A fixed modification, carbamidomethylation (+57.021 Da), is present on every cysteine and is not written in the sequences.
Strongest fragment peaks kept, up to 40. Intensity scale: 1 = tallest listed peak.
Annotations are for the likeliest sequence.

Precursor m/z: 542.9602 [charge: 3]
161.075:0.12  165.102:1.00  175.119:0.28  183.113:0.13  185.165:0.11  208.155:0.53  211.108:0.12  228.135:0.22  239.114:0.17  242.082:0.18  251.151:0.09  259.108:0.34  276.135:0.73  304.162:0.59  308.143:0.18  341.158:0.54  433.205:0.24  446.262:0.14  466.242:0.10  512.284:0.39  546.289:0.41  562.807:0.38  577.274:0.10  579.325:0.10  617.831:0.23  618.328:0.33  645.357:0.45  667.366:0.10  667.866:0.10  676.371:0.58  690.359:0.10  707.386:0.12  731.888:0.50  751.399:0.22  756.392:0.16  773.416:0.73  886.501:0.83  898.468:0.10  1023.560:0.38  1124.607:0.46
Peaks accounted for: 175.12: y1 +R | 304.16: y2 +E | 433.21: y3 +E | 546.29: y4 +I | 645.36: y5 +V | 773.42: y6 +Q | 886.50: y7 +L | 1023.56: y8 +H | 512.28: y8 2+ | 1124.61: y9 +T | 562.81: y9 2+ | 676.37: y11 2+ +VQ | 276.14: b2 +FQ | 756.39: y6-NH3 | 617.83: y10-H2O 2+ | 618.33: y10-NH3 2+ | 667.37: y11-H2O 2+ | 731.89: y12-NH3 2+ | 259.11: b2-NH3 | 228.14: int QV | 239.11: int TH | 251.15: int HL | 466.24: int VQTH | 667.87: y11-H2O 2+ isotope
Putative peptide: FQVQTHLQVIEER, probability 0.99
PTMs: none
Chemical formula: C72H115N21O22
Explained intensity: 70%
Bonds covered: 10 of 12
Source protein: Amyloid beta precursor like protein 1 (Aplp1, Q03157)
Protein positions: 451-463
Observed mass: 1625.859 Da
Order not shown by the fragments: F1-Q2, V3-Q4

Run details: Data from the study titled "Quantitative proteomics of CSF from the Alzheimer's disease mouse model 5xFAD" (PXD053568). The sample under study is from Mus musculus. The sample: material: cerebrospinal fluid. Digestion of the proteins employed trypsin. For these measurements the instrument was Q Exactive HF and fragmentation was done by HCD.